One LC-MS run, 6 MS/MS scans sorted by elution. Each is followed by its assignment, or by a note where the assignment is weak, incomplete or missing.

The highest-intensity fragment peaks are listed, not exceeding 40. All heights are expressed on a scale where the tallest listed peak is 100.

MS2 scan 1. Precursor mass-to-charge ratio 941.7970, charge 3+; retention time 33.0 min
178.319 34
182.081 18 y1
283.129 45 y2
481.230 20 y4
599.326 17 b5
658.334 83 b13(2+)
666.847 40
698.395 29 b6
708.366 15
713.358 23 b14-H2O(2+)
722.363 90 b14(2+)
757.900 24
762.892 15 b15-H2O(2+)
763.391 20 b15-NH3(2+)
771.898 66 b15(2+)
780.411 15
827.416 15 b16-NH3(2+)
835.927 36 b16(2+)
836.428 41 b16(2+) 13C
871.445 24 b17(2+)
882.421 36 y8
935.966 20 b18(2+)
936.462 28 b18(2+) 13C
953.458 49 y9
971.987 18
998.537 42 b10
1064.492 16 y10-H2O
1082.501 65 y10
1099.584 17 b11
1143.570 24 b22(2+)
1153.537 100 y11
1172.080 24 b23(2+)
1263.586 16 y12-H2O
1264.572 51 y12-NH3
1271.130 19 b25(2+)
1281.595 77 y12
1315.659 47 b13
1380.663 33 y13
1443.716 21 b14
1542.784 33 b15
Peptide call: REGKQVGSGVTTDQVQAEAKESGPTTY
Conf.: 0.99
Alternatives: none
Precursor error: +0.3 ppm

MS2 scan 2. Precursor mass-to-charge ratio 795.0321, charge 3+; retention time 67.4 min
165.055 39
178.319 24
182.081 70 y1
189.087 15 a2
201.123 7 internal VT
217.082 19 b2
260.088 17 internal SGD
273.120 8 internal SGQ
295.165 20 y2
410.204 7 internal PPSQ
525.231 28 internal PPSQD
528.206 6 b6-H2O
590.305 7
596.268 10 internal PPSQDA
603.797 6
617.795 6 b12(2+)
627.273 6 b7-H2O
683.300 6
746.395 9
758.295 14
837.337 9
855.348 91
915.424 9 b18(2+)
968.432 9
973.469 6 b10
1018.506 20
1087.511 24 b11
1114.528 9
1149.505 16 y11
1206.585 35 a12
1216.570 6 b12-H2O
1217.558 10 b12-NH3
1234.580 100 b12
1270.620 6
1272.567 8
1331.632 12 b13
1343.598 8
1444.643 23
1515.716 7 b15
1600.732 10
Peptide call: SESGQGVTARNFPPSQDASGDLY
Conf.: 0.90
Alternatives: none
Precursor error: +0.9 ppm
Source protein: Immunoglobulin heavy constant alpha 1 (IGHA1, P01876)

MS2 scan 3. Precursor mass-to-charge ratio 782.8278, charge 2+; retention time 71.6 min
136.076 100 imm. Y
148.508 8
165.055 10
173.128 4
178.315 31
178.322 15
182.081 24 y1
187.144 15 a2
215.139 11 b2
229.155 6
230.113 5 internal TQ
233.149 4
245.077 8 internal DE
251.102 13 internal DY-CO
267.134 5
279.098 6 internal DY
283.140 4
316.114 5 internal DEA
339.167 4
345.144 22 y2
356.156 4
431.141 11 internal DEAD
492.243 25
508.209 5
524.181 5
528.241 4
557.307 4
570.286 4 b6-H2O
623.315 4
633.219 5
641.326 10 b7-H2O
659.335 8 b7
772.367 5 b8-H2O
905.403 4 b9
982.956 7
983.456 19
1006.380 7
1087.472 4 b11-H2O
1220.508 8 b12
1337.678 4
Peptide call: TISGTQAMDEADYY
Conf.: 0.90
Alternatives: none
Precursor error: +0.7 ppm
Source protein: Immunoglobulin lambda variable 3-1 (IGLV3-1, P01715)

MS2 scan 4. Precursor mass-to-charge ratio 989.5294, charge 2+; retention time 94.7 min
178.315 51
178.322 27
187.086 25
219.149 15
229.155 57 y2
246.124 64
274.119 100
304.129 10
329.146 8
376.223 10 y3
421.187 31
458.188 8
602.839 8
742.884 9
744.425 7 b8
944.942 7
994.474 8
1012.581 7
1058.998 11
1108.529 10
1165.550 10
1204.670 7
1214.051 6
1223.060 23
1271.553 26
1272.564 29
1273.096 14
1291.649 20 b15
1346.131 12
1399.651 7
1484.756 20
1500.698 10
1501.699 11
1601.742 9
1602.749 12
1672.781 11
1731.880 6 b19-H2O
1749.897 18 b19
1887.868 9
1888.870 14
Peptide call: GKGTTVTVSSGSASAPTLFPL
Conf.: 0.60
Alternatives: none

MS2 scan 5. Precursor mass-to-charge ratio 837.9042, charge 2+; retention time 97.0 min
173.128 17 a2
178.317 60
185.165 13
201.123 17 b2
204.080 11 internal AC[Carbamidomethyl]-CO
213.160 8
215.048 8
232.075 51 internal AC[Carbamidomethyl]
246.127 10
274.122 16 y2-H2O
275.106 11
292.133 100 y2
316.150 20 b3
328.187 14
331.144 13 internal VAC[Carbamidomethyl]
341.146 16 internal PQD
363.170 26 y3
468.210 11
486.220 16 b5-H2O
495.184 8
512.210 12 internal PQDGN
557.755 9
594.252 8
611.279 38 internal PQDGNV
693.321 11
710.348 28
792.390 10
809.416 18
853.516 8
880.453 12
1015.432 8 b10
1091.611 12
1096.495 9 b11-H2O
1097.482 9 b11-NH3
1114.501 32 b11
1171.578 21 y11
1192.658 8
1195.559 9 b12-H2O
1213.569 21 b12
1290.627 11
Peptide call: SLDSTPQDGNVVVAC[Carbamidomethyl]L
Conf.: 0.99
Alternatives: none
Precursor error: +0.5 ppm

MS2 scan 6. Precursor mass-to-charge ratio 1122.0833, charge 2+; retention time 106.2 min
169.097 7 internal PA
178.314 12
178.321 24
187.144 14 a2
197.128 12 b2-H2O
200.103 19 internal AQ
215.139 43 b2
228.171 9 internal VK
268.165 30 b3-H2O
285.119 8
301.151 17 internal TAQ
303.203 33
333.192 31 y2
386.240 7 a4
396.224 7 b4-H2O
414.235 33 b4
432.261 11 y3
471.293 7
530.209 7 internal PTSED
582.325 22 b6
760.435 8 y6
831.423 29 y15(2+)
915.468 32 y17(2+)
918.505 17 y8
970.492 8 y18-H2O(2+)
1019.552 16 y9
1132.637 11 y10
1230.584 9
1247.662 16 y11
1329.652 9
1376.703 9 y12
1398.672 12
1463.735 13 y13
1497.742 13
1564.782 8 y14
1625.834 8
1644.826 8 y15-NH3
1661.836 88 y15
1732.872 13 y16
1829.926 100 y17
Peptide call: LTAQPAPTSEDLTSATNIVKW
Conf.: 0.99
Alternatives: none
Precursor error: +1.7 ppm
Source protein: Alpha-2-macroglobulin (A2M, P01023)

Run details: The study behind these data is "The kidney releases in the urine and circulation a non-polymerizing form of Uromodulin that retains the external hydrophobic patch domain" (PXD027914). Source organism: Homo sapiens. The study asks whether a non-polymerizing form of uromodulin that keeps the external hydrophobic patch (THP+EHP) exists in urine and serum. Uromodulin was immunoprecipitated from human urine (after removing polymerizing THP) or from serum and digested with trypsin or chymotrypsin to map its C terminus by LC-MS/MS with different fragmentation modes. Sample details: method: Orbitrap Fusion Lumos, chymotrypsin digest, EThcD. Digestion enzyme: chymotrypsin. Fragmentation type: HCD.